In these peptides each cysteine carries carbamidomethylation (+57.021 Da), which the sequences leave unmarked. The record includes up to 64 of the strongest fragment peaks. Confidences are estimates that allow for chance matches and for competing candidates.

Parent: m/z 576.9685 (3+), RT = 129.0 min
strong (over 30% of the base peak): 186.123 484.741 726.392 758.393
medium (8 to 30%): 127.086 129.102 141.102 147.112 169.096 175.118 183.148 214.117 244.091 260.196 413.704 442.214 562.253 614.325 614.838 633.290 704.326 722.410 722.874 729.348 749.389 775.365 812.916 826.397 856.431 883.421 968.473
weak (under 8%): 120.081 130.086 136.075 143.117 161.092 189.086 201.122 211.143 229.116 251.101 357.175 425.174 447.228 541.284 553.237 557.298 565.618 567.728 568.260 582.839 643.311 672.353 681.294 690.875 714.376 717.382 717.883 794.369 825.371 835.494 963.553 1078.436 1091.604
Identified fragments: 147.11: y1; 260.20: y2; 722.41: y6; 835.49: y7; 963.55: y8; 1091.60: y9; 614.84: y10²⁺; 672.35: y11²⁺; 722.87: y12²⁺; 758.39: y13²⁺; 214.12: b2; 129.10: y1-H2O; 130.09: y1-NH3; 582.84: y10-CH4SO²⁺; 690.88: y12-CH4SO²⁺; 726.39: y13-CH4SO²⁺; 749.39: y13-H2O²⁺; 186.12: a2; 425.17: ATDH internal
Rank 1: NVATDHQQLTM[Oxidation]TILK
Confidence: 0.99
Mods: oxidation on M11; Molecular formula: C73H125N21O25S; Monoisotopic mass: 1727.8876 Da; Precursor error: -2.3 ppm; Explained intensity: 47%; Cleavages seen: 10 of 14; Peptide ends: one end was not made by the enzyme

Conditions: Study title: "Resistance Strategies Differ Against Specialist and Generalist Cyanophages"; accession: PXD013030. Sample details: organism: Synechococcus; treatment: cyanophage infection. Digested with trypsin. Instrument used: Q Exactive. Fragmentation used: HCD.